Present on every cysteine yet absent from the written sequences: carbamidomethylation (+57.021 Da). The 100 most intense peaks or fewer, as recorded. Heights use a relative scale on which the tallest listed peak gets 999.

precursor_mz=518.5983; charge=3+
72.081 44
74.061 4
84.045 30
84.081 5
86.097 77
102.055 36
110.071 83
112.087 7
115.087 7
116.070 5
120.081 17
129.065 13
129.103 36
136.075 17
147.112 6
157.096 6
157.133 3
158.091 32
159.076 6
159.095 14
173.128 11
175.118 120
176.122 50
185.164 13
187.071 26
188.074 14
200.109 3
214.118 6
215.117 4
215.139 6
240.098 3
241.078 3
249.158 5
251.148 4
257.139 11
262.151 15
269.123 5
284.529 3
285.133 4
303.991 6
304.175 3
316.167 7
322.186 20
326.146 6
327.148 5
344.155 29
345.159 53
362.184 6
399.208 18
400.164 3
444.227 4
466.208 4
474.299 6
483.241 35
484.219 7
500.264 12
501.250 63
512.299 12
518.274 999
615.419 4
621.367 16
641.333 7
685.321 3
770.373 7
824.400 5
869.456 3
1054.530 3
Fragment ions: 175.118: y1+ +R | 262.151: y2+ +S | 399.208: y3+ +H | 200.109: y3++ | 512.299: y4+ +I | 641.333: y5+ +E | 770.373: y6+ +E | 869.456: y7+ +V | 322.186: b3+ +ALH | 685.321: b6+ +FDT | 158.091: y1-NH3+ | 304.175: b3-H2O+ | 157.133: a2+ | 251.148: int. LH | 257.139: int. HF-CO | 285.133: int. HF | 72.081: imm V | 74.061: imm T | 84.045: imm E-H2O | 86.097: imm L/I | 102.055: imm E | 110.071: imm H | 112.087: imm R-NH3 | 120.081: imm F
Match: ALHFDTVEEIHSR [99%]
Modified residues: none | Share of listed intensity explained: 27% | Bond coverage: 8 of 12 | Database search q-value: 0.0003 | Protein's organism: Felis catus | Stretches of unproven order: A1-H3, F4-T6

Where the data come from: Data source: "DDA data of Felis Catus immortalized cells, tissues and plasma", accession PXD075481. The sample is from Felis catus. Digestion: trypsin. Mass spectrometer: Q Exactive HF. Fragmentation method: HCD.